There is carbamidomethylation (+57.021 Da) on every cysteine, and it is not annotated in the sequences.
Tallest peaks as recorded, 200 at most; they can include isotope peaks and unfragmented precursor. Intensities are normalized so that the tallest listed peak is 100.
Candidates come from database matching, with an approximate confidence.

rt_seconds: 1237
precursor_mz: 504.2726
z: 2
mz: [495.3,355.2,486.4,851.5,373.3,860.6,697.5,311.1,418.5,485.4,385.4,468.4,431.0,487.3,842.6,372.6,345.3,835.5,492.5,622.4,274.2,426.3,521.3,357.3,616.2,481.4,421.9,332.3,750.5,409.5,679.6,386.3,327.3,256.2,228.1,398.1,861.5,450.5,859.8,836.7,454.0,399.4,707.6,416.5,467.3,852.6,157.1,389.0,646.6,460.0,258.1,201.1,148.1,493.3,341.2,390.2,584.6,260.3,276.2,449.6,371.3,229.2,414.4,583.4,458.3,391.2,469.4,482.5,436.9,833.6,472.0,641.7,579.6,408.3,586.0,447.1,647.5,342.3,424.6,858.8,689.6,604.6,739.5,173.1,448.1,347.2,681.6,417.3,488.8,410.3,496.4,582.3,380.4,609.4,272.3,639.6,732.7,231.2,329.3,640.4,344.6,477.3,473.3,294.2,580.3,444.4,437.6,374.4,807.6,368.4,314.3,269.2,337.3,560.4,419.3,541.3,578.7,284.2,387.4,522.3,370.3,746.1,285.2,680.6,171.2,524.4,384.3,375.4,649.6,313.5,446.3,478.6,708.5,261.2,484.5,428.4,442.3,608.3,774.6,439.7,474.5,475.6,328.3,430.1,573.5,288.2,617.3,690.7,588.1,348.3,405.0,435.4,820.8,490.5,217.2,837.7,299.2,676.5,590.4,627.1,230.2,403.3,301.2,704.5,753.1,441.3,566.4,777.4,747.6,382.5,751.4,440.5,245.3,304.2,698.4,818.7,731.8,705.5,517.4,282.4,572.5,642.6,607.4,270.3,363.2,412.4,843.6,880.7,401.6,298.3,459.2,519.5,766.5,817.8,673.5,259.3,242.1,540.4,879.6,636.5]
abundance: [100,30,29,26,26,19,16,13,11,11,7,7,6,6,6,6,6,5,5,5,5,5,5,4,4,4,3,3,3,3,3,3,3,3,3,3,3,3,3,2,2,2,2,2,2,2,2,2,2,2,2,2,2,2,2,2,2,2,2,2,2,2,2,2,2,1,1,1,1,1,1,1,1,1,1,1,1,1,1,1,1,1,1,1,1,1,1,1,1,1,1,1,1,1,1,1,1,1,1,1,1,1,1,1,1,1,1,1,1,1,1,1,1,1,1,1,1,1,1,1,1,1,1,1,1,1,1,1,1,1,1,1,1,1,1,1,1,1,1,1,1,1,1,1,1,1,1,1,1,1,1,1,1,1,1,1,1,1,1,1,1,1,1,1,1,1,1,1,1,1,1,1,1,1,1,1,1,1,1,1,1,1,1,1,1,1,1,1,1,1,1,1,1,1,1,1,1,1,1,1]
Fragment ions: 148.1 (y1 +E), 311.1 (y2 +Y), 521.3 (y4 +PL), 622.4 (y5 +T), 750.5 (y6 +K), 851.5 (y7 +T), 426.3 (y7++), 157.1 (b2 +GV), 258.1 (b3 +T), 487.3 (b5 +KT), 697.5 (b7 +PL), 860.6 (b8 +Y), 679.6 (b7-H2O), 842.6 (b8-H2O), 495.3 (prec-H2O++), 522.3 (y4 isotope), 680.6 (b7-H2O isotope), 698.4 (b7 isotope), 751.4 (y6 isotope), 843.6 (b8-H2O isotope), 852.6 (y7 isotope), 861.5 (b8 isotope)
What it could be:
1. GVTKTPLYE (prob. 0.99)
Modified residues: none
Elemental formula: C46H74N10O15
Calculated mass: 1006.5335 Da
Intensity explained: 39%
Cleavages seen: 6 of 8
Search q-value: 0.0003
Protein match: Methylthioribose kinase (mtnK, O31663)
Specificity: one end was not made by the enzyme
Order not shown by the fragments: G1-V2, P6-L7

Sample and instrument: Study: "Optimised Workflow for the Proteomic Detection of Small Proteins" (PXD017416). Sample species: Bacillus subtilis subsp. subtilis str. 168. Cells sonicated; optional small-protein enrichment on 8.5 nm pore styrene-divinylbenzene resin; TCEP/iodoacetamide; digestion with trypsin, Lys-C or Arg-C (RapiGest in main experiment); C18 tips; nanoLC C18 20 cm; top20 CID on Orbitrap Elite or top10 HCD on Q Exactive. Sample details: strain: 168 trp+; material: cells (intracellular proteins); extract: Arg-C digest; method: LTQ Orbitrap Elite, CID. The protease here was trypsin. Fragmentation method: CID. Fragment m/z values are accurate only to about 0.5.